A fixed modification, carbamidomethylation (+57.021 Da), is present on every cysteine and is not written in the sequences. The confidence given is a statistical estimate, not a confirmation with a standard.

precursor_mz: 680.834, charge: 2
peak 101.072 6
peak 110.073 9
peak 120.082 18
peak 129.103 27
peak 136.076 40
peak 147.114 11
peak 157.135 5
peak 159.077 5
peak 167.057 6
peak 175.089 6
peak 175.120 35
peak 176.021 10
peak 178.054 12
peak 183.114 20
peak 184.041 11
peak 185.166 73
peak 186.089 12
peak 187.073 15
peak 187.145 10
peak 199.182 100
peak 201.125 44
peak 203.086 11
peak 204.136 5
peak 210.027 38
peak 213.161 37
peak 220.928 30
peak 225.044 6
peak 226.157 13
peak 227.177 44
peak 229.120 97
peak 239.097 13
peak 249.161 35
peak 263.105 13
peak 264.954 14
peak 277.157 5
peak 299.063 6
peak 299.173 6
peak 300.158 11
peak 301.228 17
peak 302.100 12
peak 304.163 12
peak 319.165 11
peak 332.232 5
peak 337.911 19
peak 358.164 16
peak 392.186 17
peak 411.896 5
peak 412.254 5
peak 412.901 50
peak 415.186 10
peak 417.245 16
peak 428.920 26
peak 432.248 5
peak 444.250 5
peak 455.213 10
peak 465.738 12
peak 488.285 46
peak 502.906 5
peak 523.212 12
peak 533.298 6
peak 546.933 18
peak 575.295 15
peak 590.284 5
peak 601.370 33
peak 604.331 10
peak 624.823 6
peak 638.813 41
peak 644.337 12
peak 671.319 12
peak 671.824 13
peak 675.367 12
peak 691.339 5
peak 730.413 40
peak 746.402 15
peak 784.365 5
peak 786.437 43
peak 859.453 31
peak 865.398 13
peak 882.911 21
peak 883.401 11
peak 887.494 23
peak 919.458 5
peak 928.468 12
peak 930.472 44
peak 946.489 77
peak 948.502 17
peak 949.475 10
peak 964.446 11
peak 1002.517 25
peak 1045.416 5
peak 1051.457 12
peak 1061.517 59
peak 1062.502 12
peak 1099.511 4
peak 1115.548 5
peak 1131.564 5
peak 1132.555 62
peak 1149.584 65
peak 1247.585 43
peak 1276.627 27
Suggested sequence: LDADSEEIALER
Chance of being right: 99%
Elemental formula: C56H93N15O24 | Calculated mass: 1359.6518 Da | Bond coverage: 11 of 11 | Observed mass: 1359.653 Da | Order not fixed by the main ion series: none
Peaks accounted for:
175.12  y1
304.16  y2
417.25  y3
488.29  y4
601.37  y5
730.41  y6
859.45  y7
946.49  y8
1061.52  y9
1132.56  y10
1247.59  y11
229.12  b2
300.16  b3
415.19  b4
201.13  a2
302.10  internal DAD
Likely interfering peptide: IVFDTPDELKGK (2+), giving y1 147.11, y2 204.14, b2 213.16, y3 332.23, y7 786.44, y8 887.49, y9 1002.52, y10 1149.58

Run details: Digestion: trypsin. Mass spectrometer used: Q Exactive.